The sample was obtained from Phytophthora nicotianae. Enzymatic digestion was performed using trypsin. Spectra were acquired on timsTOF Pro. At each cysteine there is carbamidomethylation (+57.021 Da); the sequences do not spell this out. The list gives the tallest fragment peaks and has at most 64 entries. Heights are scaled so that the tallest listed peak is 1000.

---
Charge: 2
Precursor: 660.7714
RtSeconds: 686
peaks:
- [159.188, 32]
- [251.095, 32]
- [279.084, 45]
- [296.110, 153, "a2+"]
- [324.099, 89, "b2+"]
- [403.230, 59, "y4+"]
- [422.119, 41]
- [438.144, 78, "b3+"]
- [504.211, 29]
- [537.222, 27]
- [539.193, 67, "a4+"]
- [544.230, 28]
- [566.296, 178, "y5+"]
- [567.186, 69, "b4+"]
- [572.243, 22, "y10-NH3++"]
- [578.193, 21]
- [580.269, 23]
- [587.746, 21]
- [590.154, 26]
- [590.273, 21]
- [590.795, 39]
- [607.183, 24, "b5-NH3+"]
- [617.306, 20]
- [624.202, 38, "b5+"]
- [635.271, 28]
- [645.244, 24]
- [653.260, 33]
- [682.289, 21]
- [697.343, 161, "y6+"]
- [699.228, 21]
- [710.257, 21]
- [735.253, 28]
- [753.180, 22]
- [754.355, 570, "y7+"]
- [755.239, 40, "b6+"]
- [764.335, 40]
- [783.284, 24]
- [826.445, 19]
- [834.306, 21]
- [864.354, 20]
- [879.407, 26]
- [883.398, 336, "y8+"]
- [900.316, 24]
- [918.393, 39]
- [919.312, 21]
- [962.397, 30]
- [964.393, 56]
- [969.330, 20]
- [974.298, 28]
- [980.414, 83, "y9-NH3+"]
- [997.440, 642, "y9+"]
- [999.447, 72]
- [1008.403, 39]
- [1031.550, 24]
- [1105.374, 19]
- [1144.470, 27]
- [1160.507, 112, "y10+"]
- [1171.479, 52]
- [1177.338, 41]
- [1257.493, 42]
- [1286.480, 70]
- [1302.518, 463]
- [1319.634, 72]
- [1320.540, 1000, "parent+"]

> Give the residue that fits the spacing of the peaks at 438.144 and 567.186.
The residue matching the gap of 129.042 is glutamate (E), residue mass 129.043.

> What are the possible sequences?
CYNEGMYNAAK (99%)

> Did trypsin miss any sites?
No site was missed.

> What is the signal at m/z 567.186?
The ion observed at m/z 567.186 is b4+. It represents the first 4 residues (CYNE), charge 1+.

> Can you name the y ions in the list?
y4, y5, y6, y7, y8, y9 and y10.